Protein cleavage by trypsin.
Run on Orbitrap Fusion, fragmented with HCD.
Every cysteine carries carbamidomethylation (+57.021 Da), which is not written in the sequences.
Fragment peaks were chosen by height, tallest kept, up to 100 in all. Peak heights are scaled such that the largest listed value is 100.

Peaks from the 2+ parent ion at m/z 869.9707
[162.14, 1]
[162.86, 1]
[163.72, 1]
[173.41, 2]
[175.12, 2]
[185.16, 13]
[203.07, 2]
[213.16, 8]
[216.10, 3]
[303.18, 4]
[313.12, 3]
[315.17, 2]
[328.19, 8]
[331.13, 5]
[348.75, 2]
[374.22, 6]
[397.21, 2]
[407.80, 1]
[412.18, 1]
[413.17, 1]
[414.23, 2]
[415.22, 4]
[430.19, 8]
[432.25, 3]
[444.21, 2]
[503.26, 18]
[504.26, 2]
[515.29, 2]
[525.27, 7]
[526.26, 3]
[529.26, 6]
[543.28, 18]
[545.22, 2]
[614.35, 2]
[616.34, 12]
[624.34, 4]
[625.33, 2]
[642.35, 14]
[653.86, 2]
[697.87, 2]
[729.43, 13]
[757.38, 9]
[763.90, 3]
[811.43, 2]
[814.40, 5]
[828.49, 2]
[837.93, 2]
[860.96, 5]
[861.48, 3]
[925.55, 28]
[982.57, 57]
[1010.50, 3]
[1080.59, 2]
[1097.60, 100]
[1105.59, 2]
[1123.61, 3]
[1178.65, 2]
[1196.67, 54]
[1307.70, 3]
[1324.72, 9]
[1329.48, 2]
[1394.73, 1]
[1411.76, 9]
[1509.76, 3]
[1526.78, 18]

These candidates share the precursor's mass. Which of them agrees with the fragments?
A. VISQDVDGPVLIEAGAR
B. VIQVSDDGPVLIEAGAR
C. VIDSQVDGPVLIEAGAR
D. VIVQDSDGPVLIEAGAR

C

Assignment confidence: high, 99%
Assigned peaks:
m/z 175.12: y1
m/z 185.16: a2
m/z 203.07: internal-DS
m/z 213.16: b2
m/z 216.10: internal-SQ
m/z 303.18: y3
m/z 313.12: internal-DSQ-H2O
m/z 315.17: internal-SQV
m/z 328.19: b3
m/z 331.13: internal-DSQ
m/z 374.22: y4
m/z 397.21: b4-H2O
m/z 415.22: b4
m/z 430.19: internal-DSQV
m/z 444.21: internal-IDSQ
m/z 503.26: y5
m/z 515.29: a5
m/z 525.27: b5-H2O
m/z 526.26: b5-NH3
m/z 543.28: b5
m/z 614.35: a6
m/z 616.34: y6
m/z 624.34: b6-H2O
m/z 642.35: b6
m/z 653.86: y13-H2O 2+
m/z 697.87: y14-NH3 2+
m/z 729.43: y7
m/z 757.38: b7
m/z 763.90: y15 2+
m/z 811.43: y16-H2O 2+
m/z 814.40: b8
m/z 828.49: y8
m/z 860.96: precursor-H2O 2+
m/z 925.55: y9
m/z 982.57: y10
m/z 1097.60: y11
m/z 1105.59: b11-H2O
m/z 1123.61: b11
m/z 1178.65: y12-H2O
m/z 1196.67: y12
m/z 1307.70: y13-NH3
m/z 1324.72: y13
m/z 1394.73: y14-NH3
m/z 1411.76: y14
m/z 1509.76: y15-NH3
m/z 1526.78: y15